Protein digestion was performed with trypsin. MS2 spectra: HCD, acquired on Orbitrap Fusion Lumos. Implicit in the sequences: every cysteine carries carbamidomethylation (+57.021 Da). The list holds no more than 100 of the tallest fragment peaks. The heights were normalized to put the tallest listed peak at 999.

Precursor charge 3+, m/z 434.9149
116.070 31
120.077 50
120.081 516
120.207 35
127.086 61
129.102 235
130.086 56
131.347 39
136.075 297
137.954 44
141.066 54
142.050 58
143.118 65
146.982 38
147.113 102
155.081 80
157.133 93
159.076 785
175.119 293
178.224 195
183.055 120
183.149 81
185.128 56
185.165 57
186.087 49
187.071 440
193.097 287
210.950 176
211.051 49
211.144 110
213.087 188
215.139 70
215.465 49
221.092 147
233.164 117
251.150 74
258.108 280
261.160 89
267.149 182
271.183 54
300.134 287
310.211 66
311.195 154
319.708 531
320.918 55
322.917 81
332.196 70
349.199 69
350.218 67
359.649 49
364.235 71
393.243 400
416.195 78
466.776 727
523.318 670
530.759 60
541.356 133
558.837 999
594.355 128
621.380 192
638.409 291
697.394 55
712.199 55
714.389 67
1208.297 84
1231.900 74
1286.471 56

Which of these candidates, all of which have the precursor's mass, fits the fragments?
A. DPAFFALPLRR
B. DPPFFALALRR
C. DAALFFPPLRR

Answer: C
b and y ion matches: 5 for A, 3 for B and 12 for C.

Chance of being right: 0.99
Ion assignments: y1 175.119; y4 541.356; y4 2+ 271.183; y5 638.409; y5 2+ 319.708; y6 2+ 393.243; y7 2+ 466.776; y8 2+ 523.318; y9 2+ 558.837; y10 2+ 594.355; b2 187.071; b3 258.108; y5-NH3 621.380; y5-NH3 2+ 311.195; a2 159.076; AL-CO internal 157.133; PL-CO internal 183.149; AL internal 185.128; PL internal 211.144; LF-CO internal 233.164; LF internal 261.160; ALF internal 332.196; immonium F 120.081